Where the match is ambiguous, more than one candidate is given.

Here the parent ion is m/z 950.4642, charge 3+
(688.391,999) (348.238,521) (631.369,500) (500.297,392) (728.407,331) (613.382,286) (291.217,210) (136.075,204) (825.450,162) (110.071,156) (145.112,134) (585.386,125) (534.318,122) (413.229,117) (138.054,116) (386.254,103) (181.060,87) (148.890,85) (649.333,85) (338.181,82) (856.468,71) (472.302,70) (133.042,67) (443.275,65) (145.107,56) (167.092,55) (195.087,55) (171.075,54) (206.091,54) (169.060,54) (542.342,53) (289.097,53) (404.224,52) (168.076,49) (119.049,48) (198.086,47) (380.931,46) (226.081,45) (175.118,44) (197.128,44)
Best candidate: (itraq4)-IQNLDQSC(cam)QGTYIC(cam)QAHGPWGK(itraq4) (0.99)
Modified residues: an iTRAQ 4-plex tag on the N-terminus, carbamidomethylation on C8, carbamidomethylation on C14 and an iTRAQ 4-plex tag on K22 | Calculated monoisotopic mass: 2848.3629 Da | Bond coverage: 12 of 21 | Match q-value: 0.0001 | Organism: Homo sapiens | Order taken from the database: I1-Q2, S7-Y12, I13-A16
Peaks accounted for: y1 = 291.22, y2 = 348.24, y3 = 534.32, y4 = 631.37, y5 = 688.39, y6 = 825.45, y6^2+ = 413.23, y10^2+ = 649.33, b2 = 386.25, b3 = 500.30, b4 = 613.38, b5 = 728.41, b6 = 856.47, a3 = 472.30, a4 = 585.39, internal HG-CO = 167.09, internal HG = 195.09, internal C(cam)Q = 289.10, immonium H = 110.07, immonium C(cam) = 133.04, immonium Y = 136.08

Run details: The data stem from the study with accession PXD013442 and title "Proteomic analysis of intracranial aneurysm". Sample: Homo sapiens. The sample: material: brain vessel tissue; groups in itraq mix: control and three intracranial aneurysm subgroups (pooled). Protease: trypsin. Peptides were fragmented with HCD and the spectra were recorded on LTQ Orbitrap.